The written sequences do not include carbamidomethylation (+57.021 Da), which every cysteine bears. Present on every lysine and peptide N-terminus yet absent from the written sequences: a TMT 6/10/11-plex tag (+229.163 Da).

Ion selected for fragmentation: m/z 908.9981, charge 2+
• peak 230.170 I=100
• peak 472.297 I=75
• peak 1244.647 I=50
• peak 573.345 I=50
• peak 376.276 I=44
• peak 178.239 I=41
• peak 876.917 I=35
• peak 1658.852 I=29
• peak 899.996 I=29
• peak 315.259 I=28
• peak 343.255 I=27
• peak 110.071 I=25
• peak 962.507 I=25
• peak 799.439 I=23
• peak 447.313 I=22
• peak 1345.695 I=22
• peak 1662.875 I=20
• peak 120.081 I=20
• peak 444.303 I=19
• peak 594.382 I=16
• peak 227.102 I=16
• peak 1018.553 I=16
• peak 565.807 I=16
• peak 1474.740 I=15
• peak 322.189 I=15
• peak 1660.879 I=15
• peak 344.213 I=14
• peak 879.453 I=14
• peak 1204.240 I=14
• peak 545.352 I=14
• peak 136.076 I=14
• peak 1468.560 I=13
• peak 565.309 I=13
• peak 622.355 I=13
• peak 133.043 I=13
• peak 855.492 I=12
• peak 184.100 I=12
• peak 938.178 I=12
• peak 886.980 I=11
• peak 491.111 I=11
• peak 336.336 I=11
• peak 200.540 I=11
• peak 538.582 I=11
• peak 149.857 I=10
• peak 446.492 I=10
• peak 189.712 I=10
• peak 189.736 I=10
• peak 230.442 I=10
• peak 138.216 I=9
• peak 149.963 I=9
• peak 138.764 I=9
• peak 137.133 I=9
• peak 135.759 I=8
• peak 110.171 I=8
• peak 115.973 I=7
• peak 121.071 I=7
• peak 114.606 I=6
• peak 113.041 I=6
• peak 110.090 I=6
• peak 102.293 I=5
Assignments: y1 +K 376.276, y2 +A 447.313, y3 +F 594.382, y5 +FN 855.492, y6 +Y 1018.553, y8 +PE 1244.647, y9 +T 1345.695, y10 +E 1474.740, b1 +L 343.255, b2 +E 472.297, b3 +T 573.345, b5 +PE 799.439, b6 +Y 962.507, a1 315.259, a2 444.303, a3 545.352, p-18^2+ 899.996, int(PE) 227.102, F immonium 120.081, Y immonium 136.076, cleaved tag 230.170
Hits:
- LETPEYFNFAK: firm, 99%
Elemental formula: C81[13C]8H131N15[15N]2O23; Theoretical neutral mass: 1815.9813 Da; Source protein: medium-chain acyl-CoA ligase (ACSM3, A0ABI7Z2V9); Residues: 52-62; Order taken from the database: P4-E5, F7-N8

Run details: The origin of the sample is Felis catus. Recorded for this sample: material: kidney medulla. The peptides result from digestion with trypsin. Instrument for these spectra: Orbitrap Fusion Lumos.